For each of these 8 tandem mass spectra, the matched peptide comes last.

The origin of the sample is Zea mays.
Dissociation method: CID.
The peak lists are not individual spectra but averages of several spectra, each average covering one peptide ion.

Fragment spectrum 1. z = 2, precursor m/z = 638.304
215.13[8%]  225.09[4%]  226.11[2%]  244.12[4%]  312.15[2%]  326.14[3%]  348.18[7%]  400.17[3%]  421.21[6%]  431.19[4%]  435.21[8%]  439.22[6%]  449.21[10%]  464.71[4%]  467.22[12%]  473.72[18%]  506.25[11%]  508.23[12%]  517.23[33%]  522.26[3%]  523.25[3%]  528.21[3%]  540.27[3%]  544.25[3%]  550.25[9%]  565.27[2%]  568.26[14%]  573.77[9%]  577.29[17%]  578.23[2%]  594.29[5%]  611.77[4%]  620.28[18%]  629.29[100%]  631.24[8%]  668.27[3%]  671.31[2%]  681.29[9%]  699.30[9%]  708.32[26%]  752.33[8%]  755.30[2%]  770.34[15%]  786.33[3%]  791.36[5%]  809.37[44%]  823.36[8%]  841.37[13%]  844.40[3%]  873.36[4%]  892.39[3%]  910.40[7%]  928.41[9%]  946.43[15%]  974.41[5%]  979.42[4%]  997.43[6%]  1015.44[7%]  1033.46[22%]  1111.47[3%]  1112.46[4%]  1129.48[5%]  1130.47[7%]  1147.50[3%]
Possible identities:
1) EISHTMAASSNK (0.99)
Calculated mass: 1274.5925 Da
Residues whose order the peaks leave open: none
Labelled peaks: {"348.18": "y3", "435.21": "y4", "506.25": "y5", "577.29": "y6", "708.32": "y7", "809.37": "y8", "946.43": "y9", "473.72": "y9++", "1033.46": "y10", "517.23": "y10++", "573.77": "y11++", "467.22": "b4", "568.26": "b5", "699.30": "b6", "770.34": "b7", "841.37": "b8", "928.41": "b9", "464.71": "b9++", "1015.44": "b10", "508.23": "b10++", "1129.48": "b11", "244.12": "y2-NH3", "791.36": "y8-H2O", "565.27": "y11-NH3++", "312.15": "b3-H2O", "449.21": "b4-H2O", "550.25": "b5-H2O", "681.29": "b6-H2O", "752.33": "b7-H2O", "823.36": "b8-H2O", "910.40": "b9-H2O", "997.43": "b10-H2O", "1111.47": "b11-H2O", "1112.46": "b11-NH3", "215.13": "a2", "439.22": "a4", "540.27": "a5", "671.31": "a6", "629.29": "parent-H2O++", "225.09": "int SH", "326.14": "int SHT"}

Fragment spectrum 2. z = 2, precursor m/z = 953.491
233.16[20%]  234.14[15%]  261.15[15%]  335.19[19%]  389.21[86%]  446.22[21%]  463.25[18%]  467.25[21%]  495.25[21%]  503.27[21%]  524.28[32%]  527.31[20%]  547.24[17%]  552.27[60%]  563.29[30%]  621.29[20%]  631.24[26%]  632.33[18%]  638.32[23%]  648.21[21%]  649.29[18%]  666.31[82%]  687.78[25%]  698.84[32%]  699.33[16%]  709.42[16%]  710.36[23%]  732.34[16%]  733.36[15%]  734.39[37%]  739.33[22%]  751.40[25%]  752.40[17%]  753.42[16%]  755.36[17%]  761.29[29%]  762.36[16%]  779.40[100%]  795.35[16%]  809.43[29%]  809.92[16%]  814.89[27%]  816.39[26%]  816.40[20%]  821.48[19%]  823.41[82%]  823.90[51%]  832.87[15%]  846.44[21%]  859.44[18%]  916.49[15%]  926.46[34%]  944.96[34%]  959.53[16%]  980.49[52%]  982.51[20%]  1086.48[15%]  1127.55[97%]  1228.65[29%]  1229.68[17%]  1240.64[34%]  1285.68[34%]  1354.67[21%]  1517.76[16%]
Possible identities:
1) FIQYNIFGNVFEVTSK (0.99)
Calculated mass: 1904.9672 Da
Residues whose order the peaks leave open: F1-I2, G8-N9, E12-V13, S15-K16
Labelled peaks: {"234.14": "y2", "335.19": "y3", "563.29": "y5", "710.36": "y6", "809.43": "y7", "980.49": "y9", "1127.55": "y10", "1240.64": "y11", "1354.67": "y12", "1517.76": "y13", "823.41": "y14++", "261.15": "b2", "389.21": "b3", "552.27": "b4", "666.31": "b5", "779.40": "b6", "926.46": "b7", "814.89": "y14-NH3++", "649.29": "b5-NH3", "762.36": "b6-NH3", "233.16": "a2", "524.28": "a4", "638.32": "a5", "751.40": "a6", "944.96": "parent-NH3++", "752.40": "a6 isotope", "823.90": "y14++ isotope"}

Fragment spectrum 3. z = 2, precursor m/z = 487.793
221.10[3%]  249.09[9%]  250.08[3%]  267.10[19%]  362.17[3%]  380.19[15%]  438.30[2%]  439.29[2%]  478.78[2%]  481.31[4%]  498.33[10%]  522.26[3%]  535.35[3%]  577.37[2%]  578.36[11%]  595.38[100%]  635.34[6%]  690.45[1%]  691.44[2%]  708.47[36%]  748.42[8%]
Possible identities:
1) EHLPPLLR (0.90)
Calculated mass: 973.5709 Da
Residues whose order the peaks leave open: E1-H2, P5-R8
Labelled peaks: {"498.33": "y4", "595.38": "y5", "708.47": "y6", "267.10": "b2", "380.19": "b3", "481.31": "y4-NH3", "578.36": "y5-NH3", "691.44": "y6-NH3", "249.09": "b2-H2O", "362.17": "b3-H2O", "478.78": "parent-H2O++"}

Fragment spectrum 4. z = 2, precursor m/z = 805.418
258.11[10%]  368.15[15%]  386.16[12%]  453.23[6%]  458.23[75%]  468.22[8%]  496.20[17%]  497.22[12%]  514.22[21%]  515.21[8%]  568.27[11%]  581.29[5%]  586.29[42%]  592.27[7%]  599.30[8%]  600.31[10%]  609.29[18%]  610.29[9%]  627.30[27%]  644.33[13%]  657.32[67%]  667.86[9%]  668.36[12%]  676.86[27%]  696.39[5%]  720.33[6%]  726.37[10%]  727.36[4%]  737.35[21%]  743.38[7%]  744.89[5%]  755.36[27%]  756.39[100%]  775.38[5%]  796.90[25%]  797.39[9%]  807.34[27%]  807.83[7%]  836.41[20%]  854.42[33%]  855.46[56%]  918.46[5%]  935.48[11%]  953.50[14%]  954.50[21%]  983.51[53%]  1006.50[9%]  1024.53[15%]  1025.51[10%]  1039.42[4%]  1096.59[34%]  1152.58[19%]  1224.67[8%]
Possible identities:
1) EQQQLQVVAQPGER (0.99)
Calculated mass: 1608.8220 Da
Residues whose order the peaks leave open: E1-Q2, P11-R14
Labelled peaks: {"458.23": "y4", "586.29": "y5", "657.32": "y6", "756.39": "y7", "855.46": "y8", "983.51": "y9", "1096.59": "y10", "1224.67": "y11", "676.86": "y12++", "258.11": "b2", "386.16": "b3", "514.22": "b4", "627.30": "b5", "755.36": "b6", "854.42": "b7", "953.50": "b8", "1024.53": "b9", "1152.58": "b10", "568.27": "y5-H2O", "667.86": "y12-H2O++", "668.36": "y12-NH3++", "368.15": "b3-H2O", "496.20": "b4-H2O", "609.29": "b5-H2O", "737.35": "b6-H2O", "836.41": "b7-H2O", "935.48": "b8-H2O", "1006.50": "b9-H2O", "599.30": "a5", "727.36": "a6", "796.90": "parent-NH3++", "497.22": "b4-H2O isotope", "610.29": "b5-H2O isotope", "797.39": "parent-NH3++ isotope"}

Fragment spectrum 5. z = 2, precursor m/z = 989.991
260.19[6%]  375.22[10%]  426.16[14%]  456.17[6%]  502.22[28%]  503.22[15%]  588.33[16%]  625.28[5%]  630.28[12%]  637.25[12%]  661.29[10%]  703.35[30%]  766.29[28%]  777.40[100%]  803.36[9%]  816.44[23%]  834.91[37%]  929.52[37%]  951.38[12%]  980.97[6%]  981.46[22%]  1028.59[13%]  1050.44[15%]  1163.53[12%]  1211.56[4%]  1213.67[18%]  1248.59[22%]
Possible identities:
1) FYDPNEGQVLLDNVDIK (0.99)
Calculated mass: 1977.9684 Da
Residues whose order the peaks leave open: F1-Y2, P4-N5, G7-Q8, N13-V14, I16-K17
Labelled peaks: {"260.19": "y2", "375.22": "y3", "588.33": "y5", "703.35": "y6", "816.44": "y7", "929.52": "y8", "1028.59": "y9", "1213.67": "y11", "777.40": "y14++", "834.91": "y15++", "426.16": "b3", "637.25": "b5", "766.29": "b6", "951.38": "b8", "1050.44": "b9", "1163.53": "b10", "980.97": "parent-H2O++", "981.46": "parent-NH3++", "456.17": "int DPNE"}

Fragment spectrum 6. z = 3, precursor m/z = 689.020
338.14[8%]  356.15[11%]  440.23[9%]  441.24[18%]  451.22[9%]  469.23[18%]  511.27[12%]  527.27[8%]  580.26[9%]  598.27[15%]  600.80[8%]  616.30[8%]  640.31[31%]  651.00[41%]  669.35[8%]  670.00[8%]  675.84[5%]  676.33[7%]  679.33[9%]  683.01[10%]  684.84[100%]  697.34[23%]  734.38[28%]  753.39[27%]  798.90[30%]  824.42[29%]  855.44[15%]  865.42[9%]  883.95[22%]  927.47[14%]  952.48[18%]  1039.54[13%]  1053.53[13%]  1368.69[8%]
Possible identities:
1) GGPSGLEVPAFTQAIEAHQR (0.99)
Calculated mass: 2064.0389 Da
Residues whose order the peaks leave open: P9-A10, H18-R20
Labelled peaks: {"440.23": "y3", "511.27": "y4", "640.31": "y5", "753.39": "y6", "824.42": "y7", "952.48": "y8", "1053.53": "y9", "527.27": "y9++", "600.80": "y10++", "1368.69": "y12", "684.84": "y12++", "734.38": "y13++", "798.90": "y14++", "855.44": "y15++", "883.95": "y16++", "927.47": "y17++", "651.00": "y18+++", "670.00": "y19+++", "356.15": "b5", "469.23": "b6", "598.27": "b7", "697.34": "b8", "865.42": "b10", "675.84": "y12-H2O++", "676.33": "y12-NH3++", "338.14": "b5-H2O", "451.22": "b6-H2O", "580.26": "b7-H2O", "679.33": "b8-H2O", "441.24": "a6", "669.35": "a8", "683.01": "parent-H2O+++", "616.30": "int PAFTQA"}

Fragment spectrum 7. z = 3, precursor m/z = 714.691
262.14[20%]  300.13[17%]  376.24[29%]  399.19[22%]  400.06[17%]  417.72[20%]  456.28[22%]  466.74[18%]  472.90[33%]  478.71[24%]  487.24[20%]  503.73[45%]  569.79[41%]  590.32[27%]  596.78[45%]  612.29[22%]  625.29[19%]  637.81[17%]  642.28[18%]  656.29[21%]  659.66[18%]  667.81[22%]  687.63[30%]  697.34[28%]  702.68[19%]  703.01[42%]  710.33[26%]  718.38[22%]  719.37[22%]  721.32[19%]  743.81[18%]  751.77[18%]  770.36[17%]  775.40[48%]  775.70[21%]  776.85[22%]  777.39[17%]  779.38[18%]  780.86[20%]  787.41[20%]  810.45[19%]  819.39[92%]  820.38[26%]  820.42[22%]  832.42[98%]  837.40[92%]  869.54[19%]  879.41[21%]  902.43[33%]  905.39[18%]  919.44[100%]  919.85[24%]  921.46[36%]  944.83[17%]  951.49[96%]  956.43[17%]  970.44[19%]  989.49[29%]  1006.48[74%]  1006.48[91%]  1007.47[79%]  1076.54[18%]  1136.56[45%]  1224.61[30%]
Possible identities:
1) EGSLHEALLWSSGGQNTLSR (0.90)
Calculated mass: 2141.0501 Da
Residues whose order the peaks leave open: E1-L8, N16-L18, S19-R20
Labelled peaks: {"262.14": "y2", "590.32": "y5", "718.38": "y6", "775.40": "y7", "832.42": "y8", "919.44": "y9", "1006.48": "y10", "503.73": "y10++", "596.78": "y11++", "837.40": "b8", "1136.56": "b10", "612.29": "b11++", "776.85": "b15++", "902.43": "y9-NH3", "819.39": "b8-H2O", "466.74": "b9-H2O++", "300.13": "int GQN", "820.38": "b8-H2O isotope", "1007.47": "y10 isotope"}

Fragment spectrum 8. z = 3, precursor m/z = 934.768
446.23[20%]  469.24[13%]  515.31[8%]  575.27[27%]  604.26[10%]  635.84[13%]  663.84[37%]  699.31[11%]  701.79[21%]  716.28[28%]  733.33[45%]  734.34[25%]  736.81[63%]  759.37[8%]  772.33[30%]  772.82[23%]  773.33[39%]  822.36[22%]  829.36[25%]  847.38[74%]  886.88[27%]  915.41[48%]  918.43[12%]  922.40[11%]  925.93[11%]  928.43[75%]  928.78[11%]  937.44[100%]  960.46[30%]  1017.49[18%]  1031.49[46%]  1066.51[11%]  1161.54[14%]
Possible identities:
1) FGFVTM[+15.9949]STAEEANAAVEALNGTEVGDR (0.90)
Calculated mass: 2801.2814 Da
Residues whose order the peaks leave open: F1-M6, S7-E17, G21-T22, V24-R27
Labelled peaks: {"446.23": "y4", "575.27": "y5", "733.33": "y7", "847.38": "y8", "960.46": "y9", "1031.49": "y10", "699.31": "b6", "829.36": "y8-H2O", "734.34": "y7 isotope"}